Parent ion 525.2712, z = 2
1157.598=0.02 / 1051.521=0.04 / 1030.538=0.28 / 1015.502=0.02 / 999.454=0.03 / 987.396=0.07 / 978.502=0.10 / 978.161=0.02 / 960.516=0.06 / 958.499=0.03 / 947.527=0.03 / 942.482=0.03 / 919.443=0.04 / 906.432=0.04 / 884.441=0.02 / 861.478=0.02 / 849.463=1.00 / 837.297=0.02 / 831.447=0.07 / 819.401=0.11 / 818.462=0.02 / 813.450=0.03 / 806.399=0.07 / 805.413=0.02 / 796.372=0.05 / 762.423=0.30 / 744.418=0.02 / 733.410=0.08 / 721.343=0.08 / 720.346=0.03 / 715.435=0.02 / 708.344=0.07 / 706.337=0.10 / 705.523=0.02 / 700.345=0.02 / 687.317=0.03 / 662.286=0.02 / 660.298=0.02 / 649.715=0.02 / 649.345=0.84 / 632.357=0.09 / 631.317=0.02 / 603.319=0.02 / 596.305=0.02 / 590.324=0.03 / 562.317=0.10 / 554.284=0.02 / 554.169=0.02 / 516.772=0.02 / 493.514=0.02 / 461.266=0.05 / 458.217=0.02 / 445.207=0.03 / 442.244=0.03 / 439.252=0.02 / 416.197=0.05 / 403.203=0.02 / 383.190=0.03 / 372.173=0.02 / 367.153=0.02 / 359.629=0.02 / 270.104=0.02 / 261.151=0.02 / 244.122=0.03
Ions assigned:
261.15  y2 +NK
461.27  y4 +SL
562.32  y5 +T
649.35  y6 +S
762.42  y7 +L
849.46  y8 +S
978.50  y9 +E
244.12  y2-17
744.42  y7-18
831.45  y8-18
960.52  y9-18
270.10  b3-18
383.19  b4-18
516.77  precursor-17(2+)
Candidates:
  AESLSTSLNK	very high
Mods: none
Monoisotopic mass: 1048.5401 Da
Precursor error: -11.6 ppm
Organism: Periconia digitata
Cleavage: one end was not made by the enzyme

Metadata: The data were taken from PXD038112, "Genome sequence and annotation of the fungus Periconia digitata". The sample was obtained from Periconia digitata. Experimental condition: strain: Y3 (CNCM I-4278); material: mycelium. Peptides were produced with trypsin as the protease. Measurements were performed with timsTOF Pro as the instrument.